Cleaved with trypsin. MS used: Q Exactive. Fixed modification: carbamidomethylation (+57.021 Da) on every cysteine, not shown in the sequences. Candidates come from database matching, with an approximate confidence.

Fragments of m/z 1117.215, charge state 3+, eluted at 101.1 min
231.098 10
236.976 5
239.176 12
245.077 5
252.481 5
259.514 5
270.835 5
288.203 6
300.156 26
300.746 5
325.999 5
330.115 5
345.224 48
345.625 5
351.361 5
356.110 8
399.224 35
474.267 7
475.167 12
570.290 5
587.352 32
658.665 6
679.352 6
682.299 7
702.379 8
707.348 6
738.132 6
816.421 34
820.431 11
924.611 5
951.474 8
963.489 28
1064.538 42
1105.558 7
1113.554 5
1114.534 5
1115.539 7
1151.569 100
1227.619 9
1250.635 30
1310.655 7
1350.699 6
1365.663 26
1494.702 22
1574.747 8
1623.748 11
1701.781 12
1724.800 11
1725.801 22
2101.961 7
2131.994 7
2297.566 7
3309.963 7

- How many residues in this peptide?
  Number of residues: 30.

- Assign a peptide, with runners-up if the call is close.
  VAIDPSTGNLHIMYITEEDVSTFNDLEGIR
Confidence: 99%

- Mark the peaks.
  231.098 int. TE; 245.077 int. ED; 288.203 y2; 300.156 int. AID; 345.224 y3; 399.224 b4; 474.267 y4; 475.167 int. TEED; 570.290 int. PSTGNL; 587.352 y5; 702.379 y6; 816.421 y7; 951.474 b10-NH3; 963.489 y8; 1064.538 y9; 1105.558 b11; 1114.534 y19-NH3 2+; 1151.569 y10; 1250.635 y11; 1365.663 y12; 1494.702 y13; 1623.748 y14; 1724.800 y15; 1725.801 y15 isotope; 2131.994 y18

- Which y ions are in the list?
  y2, y3, y4, y5, y6, y7, y8, y9, y10, y11, y12, y13, y14, y15 and y18.